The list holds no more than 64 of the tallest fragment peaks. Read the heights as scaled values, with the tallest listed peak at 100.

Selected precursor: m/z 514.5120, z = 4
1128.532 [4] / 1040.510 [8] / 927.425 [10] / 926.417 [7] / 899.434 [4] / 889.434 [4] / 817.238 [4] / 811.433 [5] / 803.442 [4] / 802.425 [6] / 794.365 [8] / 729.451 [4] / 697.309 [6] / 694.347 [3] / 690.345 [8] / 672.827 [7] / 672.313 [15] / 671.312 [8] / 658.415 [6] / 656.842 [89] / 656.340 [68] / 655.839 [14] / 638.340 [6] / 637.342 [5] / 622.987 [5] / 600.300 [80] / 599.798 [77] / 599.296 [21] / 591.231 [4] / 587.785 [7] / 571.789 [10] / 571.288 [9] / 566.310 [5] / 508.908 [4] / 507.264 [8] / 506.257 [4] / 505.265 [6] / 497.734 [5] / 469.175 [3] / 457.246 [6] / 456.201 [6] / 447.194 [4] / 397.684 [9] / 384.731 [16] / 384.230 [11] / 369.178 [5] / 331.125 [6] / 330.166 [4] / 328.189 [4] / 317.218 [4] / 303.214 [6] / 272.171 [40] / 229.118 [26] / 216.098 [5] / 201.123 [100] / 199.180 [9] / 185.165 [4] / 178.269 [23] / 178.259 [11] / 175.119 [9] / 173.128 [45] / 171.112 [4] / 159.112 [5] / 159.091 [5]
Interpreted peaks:
  173.128 a2
  175.119 y1
  201.123 b2
  303.214 y2
  457.246 y8++
  587.785 y10++
  694.347 b7-NH3
Peptide: SLNPALDGLTC[Carbamidomethyl]GLTSHDKR
Chance of being right: 0.90
Chemical formula: C85H143N27O30S
Cleavages seen: 5 of 18
Observed mass: 2054.019 Da

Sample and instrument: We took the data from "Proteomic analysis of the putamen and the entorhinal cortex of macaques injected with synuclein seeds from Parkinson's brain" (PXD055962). Conditions of this sample: organism: Papio (baboon). The proteins had been digested by trypsin. Acquisition: HCD on Orbitrap Fusion Lumos.